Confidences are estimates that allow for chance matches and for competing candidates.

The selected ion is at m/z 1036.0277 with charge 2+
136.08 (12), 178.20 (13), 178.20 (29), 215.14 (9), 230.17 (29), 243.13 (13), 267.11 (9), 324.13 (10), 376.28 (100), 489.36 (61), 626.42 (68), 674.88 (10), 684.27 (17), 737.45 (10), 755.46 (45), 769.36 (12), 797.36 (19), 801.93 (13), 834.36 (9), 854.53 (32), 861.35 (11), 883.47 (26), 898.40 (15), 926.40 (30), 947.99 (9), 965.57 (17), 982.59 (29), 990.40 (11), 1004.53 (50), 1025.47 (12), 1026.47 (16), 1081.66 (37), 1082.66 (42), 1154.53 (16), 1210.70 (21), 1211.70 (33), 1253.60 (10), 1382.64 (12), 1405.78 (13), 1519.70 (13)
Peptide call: LEYGGM(ox)GHEVQVEHIK(tmt) (95%)
Elemental formula: C88[13C]4H144N23[15N]O28S
Error: +0.1 ppm
Bonds covered: 9 of 15
Neutral mass: 2070.041 Da
What each peak is: y1 = 376.28; y2 = 489.36; y3 = 626.42; y4 = 755.46; y5 = 854.53; y6 = 982.59; y7 = 1081.66; y8 = 1210.70; b2 = 243.13; b8 = 861.35; b9 = 990.40; y4-H2O = 737.45; y6-NH3 = 965.57; b8-CH4SO = 797.36; b9-CH4SO = 926.40; b10-CH4SO = 1025.47; a2 = 215.14; int HE = 267.11; int GHE = 324.13; imm. Y = 136.08; intact tag = 230.17; y7 M+1 = 1082.66

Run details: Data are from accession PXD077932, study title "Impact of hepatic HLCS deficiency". The sample is from Mus musculus. The sample: run type: fraction series; material: liver; genotype: Hlcs floxed; time: 24 h fasted; tmt mix: eGFP-injected control and iCre-injected Hlcs liver knockout; fraction: 12. Digestion: trypsin. MS instrument: Orbitrap Fusion Lumos | fragmentation: HCD.